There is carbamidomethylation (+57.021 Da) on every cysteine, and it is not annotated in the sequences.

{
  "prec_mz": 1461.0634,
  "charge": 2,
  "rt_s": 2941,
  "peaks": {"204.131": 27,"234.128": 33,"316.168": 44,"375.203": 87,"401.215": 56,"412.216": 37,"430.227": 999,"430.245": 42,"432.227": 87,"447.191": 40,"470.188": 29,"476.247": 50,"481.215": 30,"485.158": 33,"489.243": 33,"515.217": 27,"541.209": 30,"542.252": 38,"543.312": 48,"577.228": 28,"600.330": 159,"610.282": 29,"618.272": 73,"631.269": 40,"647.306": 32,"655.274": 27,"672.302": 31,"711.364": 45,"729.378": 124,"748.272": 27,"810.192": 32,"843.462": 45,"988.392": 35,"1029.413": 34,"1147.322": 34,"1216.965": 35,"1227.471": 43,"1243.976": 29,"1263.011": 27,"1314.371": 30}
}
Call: NFLENADDS[Phospho]DEDEENDM[Oxidation]IEGIPEGK (very likely, 90%)
PTMs: phosphorylation on S9 and oxidation on M17 | Elemental formula: C115H174N29O56PS | Calculated mass: 2920.1118 Da | Error: +0.2 ppm | Intensity explained: 61% | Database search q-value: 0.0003 | Taxon: Homo sapiens | Measured neutral mass: 2920.112 Da | Specificity: one end was not made by the enzyme
Annotation: y2 204.131; a2 234.128; b3 375.203; y4-H2O 412.216; y4 430.227; internal M[Oxidation]IEG 447.191; y5 543.312; y6 600.330; b6-NH3 672.302; y7-H2O 711.364; y7 729.378; b9-H3PO4 988.392

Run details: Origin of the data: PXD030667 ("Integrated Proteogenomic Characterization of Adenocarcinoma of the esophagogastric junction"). The biological source of the sample is Homo sapiens. The protease used was trypsin. Spectrometer: autoflex.